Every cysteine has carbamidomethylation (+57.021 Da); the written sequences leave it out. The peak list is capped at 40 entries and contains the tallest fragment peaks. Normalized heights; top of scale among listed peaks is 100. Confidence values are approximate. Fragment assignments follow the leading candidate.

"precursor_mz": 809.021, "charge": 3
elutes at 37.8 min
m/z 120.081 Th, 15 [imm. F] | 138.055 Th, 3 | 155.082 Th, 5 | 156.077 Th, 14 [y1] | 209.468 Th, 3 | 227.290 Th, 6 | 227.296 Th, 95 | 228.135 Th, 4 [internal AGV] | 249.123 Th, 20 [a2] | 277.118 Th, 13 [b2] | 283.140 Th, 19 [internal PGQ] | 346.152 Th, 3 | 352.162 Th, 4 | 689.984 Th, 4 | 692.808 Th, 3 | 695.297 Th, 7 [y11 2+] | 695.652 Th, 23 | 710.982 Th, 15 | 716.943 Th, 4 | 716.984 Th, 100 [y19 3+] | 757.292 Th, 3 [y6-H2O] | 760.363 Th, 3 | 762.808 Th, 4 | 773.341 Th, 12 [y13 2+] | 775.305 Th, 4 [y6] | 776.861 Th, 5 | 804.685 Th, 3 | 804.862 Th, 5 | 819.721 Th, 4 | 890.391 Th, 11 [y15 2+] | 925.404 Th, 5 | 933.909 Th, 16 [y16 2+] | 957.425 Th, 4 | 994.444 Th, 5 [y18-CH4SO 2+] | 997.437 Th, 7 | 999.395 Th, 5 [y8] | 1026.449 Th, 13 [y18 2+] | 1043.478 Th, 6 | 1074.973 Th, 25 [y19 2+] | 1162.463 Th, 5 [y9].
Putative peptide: FEPGQSYAGVVQYSHSQM(+15.99)QEH
Assignment confidence: 99%
Explained intensity: 58% | Protein match: Collagen alpha-1(VI) chain (COL6A1, P12109) | Position in protein: 653-673

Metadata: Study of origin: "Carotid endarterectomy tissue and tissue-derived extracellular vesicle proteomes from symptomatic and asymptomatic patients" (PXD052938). Sample species: Homo sapiens. The protein sample was treated with trypsin for digestion. Instrument used: Orbitrap Exploris 480. Fragmentation used: HCD.